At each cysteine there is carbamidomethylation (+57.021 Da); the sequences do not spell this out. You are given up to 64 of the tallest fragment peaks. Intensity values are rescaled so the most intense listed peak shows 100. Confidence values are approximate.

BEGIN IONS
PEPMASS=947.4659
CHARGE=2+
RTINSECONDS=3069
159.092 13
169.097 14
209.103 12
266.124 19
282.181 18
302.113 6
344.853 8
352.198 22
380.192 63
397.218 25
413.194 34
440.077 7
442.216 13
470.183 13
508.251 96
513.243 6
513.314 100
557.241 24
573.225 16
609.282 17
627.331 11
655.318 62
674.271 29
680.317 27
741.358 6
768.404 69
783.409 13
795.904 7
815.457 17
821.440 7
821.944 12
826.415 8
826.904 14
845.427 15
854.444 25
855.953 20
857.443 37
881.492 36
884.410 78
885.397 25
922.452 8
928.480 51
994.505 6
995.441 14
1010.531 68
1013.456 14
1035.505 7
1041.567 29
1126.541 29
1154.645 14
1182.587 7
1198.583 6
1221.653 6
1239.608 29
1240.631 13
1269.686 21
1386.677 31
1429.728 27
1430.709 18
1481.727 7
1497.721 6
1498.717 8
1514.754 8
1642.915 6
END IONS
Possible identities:
  [+42.0106]-SLHQFLLEPITCHAW 99%
Mods: acetylation on the N-terminus
Molecular formula: C88H128N22O23S
Theoretical neutral mass: 1892.9243 Da
Error: -3.7 ppm
Matched intensity: 57%
Bonds covered: 11 of 14
Source protein: Actin-related protein 2/3 complex subunit 1A (ARPC1A, Q92747)
Position in protein: 2-16
Species: Homo sapiens
Neutral mass: 1892.917 Da
Residues whose order the peaks leave open: S1-L2, P9-I10, H13-A14
Interpreted peaks: 159.092 (imm W), 209.103 (int. HA), 266.124 (int. HQ), 352.198 (a3), 380.192 (b3), 413.194 (y3), 470.183 (int. TCHA), 508.251 (b4), 573.225 (y4), 609.282 (int. PITCH), 655.318 (b5), 674.271 (y5), 680.317 (int. PITCHA), 768.404 (b6), 826.415 (y13^2), 845.427 (b14^2), 881.492 (b7), 884.410 (y7), 995.441 (y8-H2O), 1010.531 (b8), 1013.456 (y8), 1126.541 (y9), 1239.608 (y10), 1386.677 (y11), 1481.727 (b12), 1497.721 (y12-NH3), 1498.717 (y12-NH3 isotope), 1514.754 (y12)
Likely co-fragmented peptide: ALPALCDLLASAADPQIR, 2+, precursor 948.01. Ions: 282.181 (b3), 513.314 (y4), 741.358 (b7), 854.444 (b8), 857.443 (y8), 928.480 (y9), 1041.567 (y10), 1269.686 (y12)

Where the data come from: Biological source: Homo sapiens. Sample conditions: run type: fraction series; strain: Hep3B; material: cells; health: hepatocellular carcinoma; method: Q Exactive, data-dependent LC-MS/MS; fraction: fraction 17. Precursor fragmentation: HCD.